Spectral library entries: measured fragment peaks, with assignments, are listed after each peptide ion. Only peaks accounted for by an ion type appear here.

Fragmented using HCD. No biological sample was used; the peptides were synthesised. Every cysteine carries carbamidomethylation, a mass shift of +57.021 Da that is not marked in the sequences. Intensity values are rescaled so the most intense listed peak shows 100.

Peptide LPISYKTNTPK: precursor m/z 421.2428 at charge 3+
	129.102: 3 y1-H2O
	147.113: 1 y1
	183.149: 9 a2
	211.144: 6 b2
	216.097: 2 int. TN
	244.165: 2 y2
	383.548: 67 y10(3+)
	415.240: 3 precursor-H2O(3+)
	426.234: 2 y7(2+)
	469.751: 16 y8(2+)
	526.293: 29 y9(2+)
	560.303: 4 y5
	565.811: 6 y10-H2O(2+)
	574.818: 100 y10(2+)
	589.335: 1 int. PISYK
	688.399: 1 y6
	938.490: 5 y8
Assignment confidence: firm

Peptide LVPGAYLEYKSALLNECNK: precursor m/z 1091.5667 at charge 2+
	185.165: 4 a2
	213.160: 3 b2
	226.119: 3 int. PGA
	261.156: 2 y2
	389.183: 3 int. PGAY
	421.186: 3 y3
	502.268: 3 int. PGAYL
	550.228: 1 y4
	631.309: 4 int. PGAYLE
	664.273: 5 y5
	714.416: 1 b7
	777.359: 3 y6
	843.463: 2 b8
	872.930: 2 y14(2+)
	873.429: 2 y14(2+) isotope
	890.440: 3 y7
	961.474: 2 y8
	976.490: 3 y17-H2O(2+)
	976.983: 8 y17-NH3(2+)
	985.490: 100 y17(2+)
	1006.525: 2 b9
	1035.014: 2 y18(2+)
	1048.511: 7 y9
	1083.050: 4 precursor-NH3(2+)
	1176.603: 3 y10
	1339.673: 5 y11
	1468.711: 3 y12
	1581.793: 3 y13
	1744.857: 2 y14
	1969.974: 2 y17
	1970.975: 3 y17 isotope
Assignment confidence: firm

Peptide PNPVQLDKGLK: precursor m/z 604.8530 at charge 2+
	129.102: 7 y1-H2O
	147.113: 7 y1
	184.108: 9 a2
	212.103: 94 b2
	309.156: 4 b3
	317.220: 5 y3
	408.226: 9 b4
	445.313: 23 y4
	499.306: 84 y9(2+)
	536.280: 4 b5
	547.816: 3 y10-NH3(2+)
	556.328: 28 y10(2+)
	560.340: 4 y5
	596.346: 52 precursor-NH3(2+)
	649.361: 4 b6
	673.427: 7 y6
	764.395: 17 b7
	801.483: 16 y7
	900.545: 4 y8
	997.604: 100 y9
	1062.593: 5 b10
	1111.646: 3 y10
Assignment confidence: firm

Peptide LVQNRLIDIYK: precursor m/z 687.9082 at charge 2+
	101.070: 7 imm(Q)
	129.102: 18 y1-H2O
	136.076: 10 imm(Y)
	147.113: 26 y1
	310.177: 48 y2
	423.265: 100 y3
	476.782: 15 b8(2+)
	533.325: 11 b9(2+)
	538.291: 18 y4
	581.836: 12 y9(2+)
	679.395: 34 precursor-NH3(2+)
	724.448: 5 b6
	837.527: 16 b7
	952.559: 100 b8
	1065.643: 47 b9
	1228.711: 34 b10
Assignment confidence: firm

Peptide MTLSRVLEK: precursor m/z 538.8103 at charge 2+
	129.102: 100 y1-H2O
	130.086: 32 y1-NH3
	147.113: 67 y1
	205.101: 47 a2
	215.084: 17 b2-H2O
	233.095: 47 b2
	258.145: 33 y2-H2O
	276.154: 23 y2
	328.169: 9 b3-H2O
	389.240: 9 y3
	422.766: 25 y7(2+)
	473.290: 49 y8(2+)
	529.805: 37 precursor-H2O(2+)
	589.312: 13 b5
	688.385: 16 b6
	731.442: 47 y6
	773.473: 11 a7
	801.465: 48 b7
	844.526: 93 y7
	902.513: 11 a8
	930.507: 71 b8
	945.573: 66 y8
Assignment confidence: firm